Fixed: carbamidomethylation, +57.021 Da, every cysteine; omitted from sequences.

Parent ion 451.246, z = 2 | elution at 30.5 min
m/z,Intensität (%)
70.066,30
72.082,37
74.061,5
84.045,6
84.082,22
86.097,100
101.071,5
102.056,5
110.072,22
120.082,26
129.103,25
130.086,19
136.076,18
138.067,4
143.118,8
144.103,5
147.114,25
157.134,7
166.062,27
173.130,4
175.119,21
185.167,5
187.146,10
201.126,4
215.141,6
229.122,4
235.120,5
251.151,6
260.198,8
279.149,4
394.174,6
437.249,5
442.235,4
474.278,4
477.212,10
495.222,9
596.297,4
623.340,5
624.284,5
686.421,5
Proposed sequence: (fo)-HLDTFLK
ID confidence: probable
Modifications: formylation on the N-terminus | Chemical formula: C42H64N10O12 | Calculated mass: 900.4705 Da | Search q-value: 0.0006 | Taxon: Homo sapiens | Measured neutral mass: 900.477 Da | Order taken from the database: none
Matched peaks: imm. T 74.06, imm. K-NH3 84.08, imm. L/I 86.10, imm. H 110.07, imm. F 120.08, y1-H2O 129.10, y1-NH3 130.09, a1 138.07, y1 147.11, b1 166.06, a2 251.15, y2 260.20, b2 279.15, b3 394.17, precursor-H2O²⁺ 442.24, b4-H2O 477.21, b4 495.22, y5 623.34, b5-H2O 624.28

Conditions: The specimen is from Homo sapiens. Experimental condition: material: kidney biopsy, formalin-fixed paraffin-embedded; clinical group: focal segmental glomerulosclerosis (children). Digestion protease: trypsin. Spectra from Q Exactive HF, fragmentation method HCD.